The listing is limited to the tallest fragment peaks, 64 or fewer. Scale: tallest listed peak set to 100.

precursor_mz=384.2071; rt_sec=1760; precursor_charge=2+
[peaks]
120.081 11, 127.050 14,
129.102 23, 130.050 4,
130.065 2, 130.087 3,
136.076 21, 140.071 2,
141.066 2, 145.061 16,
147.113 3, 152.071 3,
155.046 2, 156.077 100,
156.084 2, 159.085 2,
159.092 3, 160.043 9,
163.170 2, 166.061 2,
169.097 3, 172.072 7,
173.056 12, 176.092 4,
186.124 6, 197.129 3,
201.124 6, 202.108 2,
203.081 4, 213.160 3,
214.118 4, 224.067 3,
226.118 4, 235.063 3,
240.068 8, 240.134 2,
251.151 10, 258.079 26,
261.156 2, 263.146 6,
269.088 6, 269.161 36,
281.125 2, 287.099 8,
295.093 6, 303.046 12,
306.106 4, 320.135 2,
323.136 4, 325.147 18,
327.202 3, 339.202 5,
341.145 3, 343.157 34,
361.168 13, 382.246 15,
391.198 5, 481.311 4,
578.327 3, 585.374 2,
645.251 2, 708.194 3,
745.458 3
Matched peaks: 145.061 -> a2 | 155.046 -> b2-H2O | 156.077 -> y1 | 173.056 -> b2 | 251.151 -> y2-H2O | 269.088 -> b3-H2O | 269.161 -> y2 | 287.099 -> b3 | 327.202 -> int. NVL | 382.246 -> y3 | 481.311 -> y4 | 578.327 -> y5-NH3
Interpretation: DGNVLLH
Certainty: confident, 98%
Modified residues: none
Elemental formula: C33H54N10O11
Error: +3.0 ppm
Share of listed intensity explained: 40%
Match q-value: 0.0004
Organism: Homo sapiens
Peptide ends: one end was not made by the enzyme

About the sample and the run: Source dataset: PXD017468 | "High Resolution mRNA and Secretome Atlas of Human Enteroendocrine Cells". The sample was taken from Homo sapiens. Conditions of this sample: material: organoid conditioned medium; treatment: forskolin; dose: 10 µM; time: 24 h secretion after 5 days differentiation; extract: 10 kDa filtrate, endogenous peptides. Enzyme: trypsin. Instrument: Q Exactive HF (fragmentation by HCD).